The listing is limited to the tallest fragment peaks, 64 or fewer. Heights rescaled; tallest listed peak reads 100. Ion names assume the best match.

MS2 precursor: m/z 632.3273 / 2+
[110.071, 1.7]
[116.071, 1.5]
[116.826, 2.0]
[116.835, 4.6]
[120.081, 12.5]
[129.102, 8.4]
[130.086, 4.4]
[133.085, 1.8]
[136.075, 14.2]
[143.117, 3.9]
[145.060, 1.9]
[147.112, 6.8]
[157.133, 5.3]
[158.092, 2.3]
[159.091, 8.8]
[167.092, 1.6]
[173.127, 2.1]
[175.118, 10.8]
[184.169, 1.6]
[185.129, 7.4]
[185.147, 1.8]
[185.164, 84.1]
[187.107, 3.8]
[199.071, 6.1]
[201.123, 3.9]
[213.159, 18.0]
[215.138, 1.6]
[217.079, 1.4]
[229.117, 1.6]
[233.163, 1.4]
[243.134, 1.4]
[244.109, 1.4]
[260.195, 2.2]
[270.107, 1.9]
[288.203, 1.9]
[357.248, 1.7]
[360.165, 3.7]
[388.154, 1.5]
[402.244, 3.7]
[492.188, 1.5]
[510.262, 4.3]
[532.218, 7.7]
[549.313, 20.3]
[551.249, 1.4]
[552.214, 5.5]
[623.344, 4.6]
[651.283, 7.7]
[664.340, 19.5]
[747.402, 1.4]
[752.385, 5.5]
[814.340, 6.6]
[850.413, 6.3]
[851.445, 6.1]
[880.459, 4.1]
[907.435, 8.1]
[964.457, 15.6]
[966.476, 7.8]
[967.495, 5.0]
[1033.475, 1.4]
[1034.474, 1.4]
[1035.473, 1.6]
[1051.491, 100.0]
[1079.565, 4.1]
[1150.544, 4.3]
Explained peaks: 175.118: y1 +R; 288.203: y2 +L; 402.244: y3 +N; 549.313: y4 +F; 664.340: y5 +D; 850.413: y6 +W; 907.435: y7 +G; 964.457: y8 +G; 1051.491: y9 +S; 213.159: b2 +LV; 158.092: y1-NH3; 1033.475: y9-H2O; 1034.474: y9-NH3; 185.164: a2; 145.060: internal SG; 187.107: internal VS; 244.109: internal GW; 120.081: immonium F; 159.091: immonium W; 1035.473: y9-NH3 isotope
What it could be:
- LVSGGWDFNLR: firm
Modified residues: none; Chemical formula: C58H86N16O16; Error: -0.6 ppm; Bond coverage: 9 of 10; Source protein: WD40 repeat-containing protein (DDB_G0293070, Q54CB5); Residues: 1971-1981; Measured neutral mass: 1262.640 Da

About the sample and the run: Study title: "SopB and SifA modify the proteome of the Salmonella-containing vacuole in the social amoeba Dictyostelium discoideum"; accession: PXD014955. The study's record names Dictyostelium discoideum and Salmonella enterica subsp. enterica serovar Typhimurium str. 14028S. Conditions of this sample: fraction: gel slice 2. Peptides were produced with trypsin as the protease. Mass spectrometer Q Exactive, fragmentation HCD.